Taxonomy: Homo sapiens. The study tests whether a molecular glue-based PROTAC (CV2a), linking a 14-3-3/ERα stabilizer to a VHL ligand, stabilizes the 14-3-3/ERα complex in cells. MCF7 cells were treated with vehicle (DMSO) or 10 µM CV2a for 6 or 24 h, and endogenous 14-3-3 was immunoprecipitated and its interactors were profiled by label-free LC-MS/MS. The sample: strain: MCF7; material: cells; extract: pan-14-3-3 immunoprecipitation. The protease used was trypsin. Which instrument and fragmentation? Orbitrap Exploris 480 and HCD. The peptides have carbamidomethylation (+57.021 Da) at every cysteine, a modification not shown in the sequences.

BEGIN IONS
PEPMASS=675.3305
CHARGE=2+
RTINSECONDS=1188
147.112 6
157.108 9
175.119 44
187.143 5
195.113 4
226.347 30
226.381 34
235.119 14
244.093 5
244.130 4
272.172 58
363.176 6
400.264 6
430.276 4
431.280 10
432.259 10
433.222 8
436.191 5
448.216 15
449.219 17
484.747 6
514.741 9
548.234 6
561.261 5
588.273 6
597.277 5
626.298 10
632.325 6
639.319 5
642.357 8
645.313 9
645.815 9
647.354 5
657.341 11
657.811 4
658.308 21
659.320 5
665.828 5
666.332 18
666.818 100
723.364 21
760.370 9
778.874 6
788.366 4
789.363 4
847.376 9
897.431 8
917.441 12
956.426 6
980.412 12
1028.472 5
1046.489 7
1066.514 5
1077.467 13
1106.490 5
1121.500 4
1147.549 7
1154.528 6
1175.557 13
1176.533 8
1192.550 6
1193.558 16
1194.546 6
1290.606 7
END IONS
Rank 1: RFEQAQHMFR - 0.99
Modifications: none | Calculated mass: 1348.6459 Da | Explained intensity: 41% | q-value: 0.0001 | Precursor neutral mass: 1348.646 Da | Residues whose order the peaks leave open: Q4-A5
Annotation: 175.12: y1 | 917.44: y7 | 1046.49: y8 | 1193.56: y9 | 597.28: y9++ | 433.22: b3 | 632.33: b5 | 760.37: b6 | 897.43: b7 | 449.22: b7++ | 1028.47: b8 | 514.74: b8++ | 1175.56: b9 | 588.27: b9++ | 157.11: y1-H2O | 1176.53: y9-NH3 | 1147.55: a9 | 666.33: precursor-H2O++ | 666.82: precursor-NH3++